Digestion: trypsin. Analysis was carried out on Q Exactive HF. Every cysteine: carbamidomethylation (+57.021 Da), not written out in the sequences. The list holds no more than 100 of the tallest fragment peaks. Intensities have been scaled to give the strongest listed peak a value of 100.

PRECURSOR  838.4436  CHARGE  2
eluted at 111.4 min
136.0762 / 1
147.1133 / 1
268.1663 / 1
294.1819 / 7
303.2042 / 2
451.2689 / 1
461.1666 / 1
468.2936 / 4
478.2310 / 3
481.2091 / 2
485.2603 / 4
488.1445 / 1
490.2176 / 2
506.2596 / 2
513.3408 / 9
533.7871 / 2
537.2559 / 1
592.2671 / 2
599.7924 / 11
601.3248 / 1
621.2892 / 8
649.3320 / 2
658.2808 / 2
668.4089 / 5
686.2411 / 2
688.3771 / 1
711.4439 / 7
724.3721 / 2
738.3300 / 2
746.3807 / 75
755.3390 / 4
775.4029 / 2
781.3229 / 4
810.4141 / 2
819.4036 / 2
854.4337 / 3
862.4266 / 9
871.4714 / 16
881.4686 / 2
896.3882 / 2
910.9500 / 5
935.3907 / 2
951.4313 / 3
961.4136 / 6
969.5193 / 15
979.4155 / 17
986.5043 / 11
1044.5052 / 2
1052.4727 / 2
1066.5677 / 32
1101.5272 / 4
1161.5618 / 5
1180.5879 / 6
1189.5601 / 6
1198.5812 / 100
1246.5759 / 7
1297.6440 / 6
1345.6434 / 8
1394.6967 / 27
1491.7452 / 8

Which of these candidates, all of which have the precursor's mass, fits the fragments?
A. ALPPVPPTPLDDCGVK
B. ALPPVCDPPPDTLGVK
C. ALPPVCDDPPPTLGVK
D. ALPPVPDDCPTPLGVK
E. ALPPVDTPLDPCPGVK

D, which is ALPPVPDDCPTPLGVK. The b and y ions that match come to 10 for A, 10 for B, 10 for C, 14 for D and 9 for E.

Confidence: 99%
Labelled peaks:
| m/z | ion |
|---|---|
| 1198.58 | y11 |
| 746.38 | y14 2+ |
| 1394.70 | y13 |
| 871.47 | y8 |
| 599.79 | y11 2+ |
| 986.50 | y9 |
| 513.34 | y5 |
| 621.29 | int(PPVPDD) |
| 1491.75 | y14 |
| 711.44 | y7 |
| 294.18 | int(PPV) |
| 1297.64 | y12 |
| 1180.59 | y11-H2O |
| 1101.53 | y10 |
| 854.43 | y8-NH3 |
| 303.20 | y3 |
| 649.33 | y12 2+ |
| 506.26 | int(PPVPD) |
| 268.17 | int(PLG) |
| 488.14 | int(PDDC) |
| 147.11 | y1 |